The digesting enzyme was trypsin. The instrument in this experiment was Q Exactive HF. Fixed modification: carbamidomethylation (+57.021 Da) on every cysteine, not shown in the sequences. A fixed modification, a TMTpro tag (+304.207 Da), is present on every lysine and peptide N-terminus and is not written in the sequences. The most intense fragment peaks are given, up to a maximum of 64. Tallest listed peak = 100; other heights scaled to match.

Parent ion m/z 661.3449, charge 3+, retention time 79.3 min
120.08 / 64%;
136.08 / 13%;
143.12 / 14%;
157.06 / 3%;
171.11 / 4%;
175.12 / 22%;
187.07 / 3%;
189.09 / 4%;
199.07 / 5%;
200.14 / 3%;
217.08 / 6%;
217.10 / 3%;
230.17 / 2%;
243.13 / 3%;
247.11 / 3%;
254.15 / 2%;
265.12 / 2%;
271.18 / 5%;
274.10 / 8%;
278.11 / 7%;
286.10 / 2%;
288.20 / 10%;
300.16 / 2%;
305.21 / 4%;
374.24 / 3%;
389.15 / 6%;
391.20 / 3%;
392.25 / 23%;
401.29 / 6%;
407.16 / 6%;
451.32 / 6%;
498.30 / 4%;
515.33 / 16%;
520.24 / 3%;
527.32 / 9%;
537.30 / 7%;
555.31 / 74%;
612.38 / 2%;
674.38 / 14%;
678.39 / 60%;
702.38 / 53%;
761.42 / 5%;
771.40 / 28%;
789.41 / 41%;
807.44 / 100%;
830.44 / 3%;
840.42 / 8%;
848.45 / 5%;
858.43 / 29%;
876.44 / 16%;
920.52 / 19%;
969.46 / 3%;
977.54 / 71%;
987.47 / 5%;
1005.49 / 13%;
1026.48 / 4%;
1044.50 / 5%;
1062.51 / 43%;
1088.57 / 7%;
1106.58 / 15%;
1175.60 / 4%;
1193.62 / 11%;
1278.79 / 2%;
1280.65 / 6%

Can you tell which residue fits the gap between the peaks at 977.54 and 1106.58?
A gap of 129.04 fits glutamate (E), residue mass 129.04.

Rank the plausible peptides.
1. SYFSSEGIEYNIIR (confidence 99%)

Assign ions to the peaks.
120.08 = immonium F; 136.08 = immonium Y; 143.12 = internal-GI-CO; 171.11 = internal-GI; 175.12 = y1; 187.07 = internal-EG; 189.09 = internal-SE-CO; 199.07 = internal-SE-H2O; 217.08 = internal-SE; 243.13 = internal-IE; 271.18 = y2-NH3; 274.10 = internal-SEG; 278.11 = internal-YN; 288.20 = y2; 300.16 = internal-EGI; 305.21 = intact tag; 389.15 = internal-EYN-H2O; 391.20 = internal-YNI; 392.25 = b1; 401.29 = y3; 407.16 = internal-EYN; 498.30 = y4-NH3; 515.33 = y4; 520.24 = internal-IEYN; 527.32 = a2; 537.30 = b2-H2O; 555.31 = b2; 674.38 = a3; 678.39 = y5; 702.38 = b3; 761.42 = a4; 771.40 = b4-H2O; 789.41 = b4; 807.44 = y6; 848.45 = a5; 858.43 = b5-H2O; 876.44 = b5; 920.52 = y7; 977.54 = y8; 987.47 = b6-H2O; 1005.49 = b6; 1044.50 = b7-H2O; 1062.51 = b7; 1088.57 = y9-H2O; 1106.58 = y9; 1175.60 = b8; 1193.62 = y10; 1280.65 = y11

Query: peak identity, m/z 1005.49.
What appears at m/z 1005.49 is b6, namely the first 6 residues (SYFSSE), charge 1+.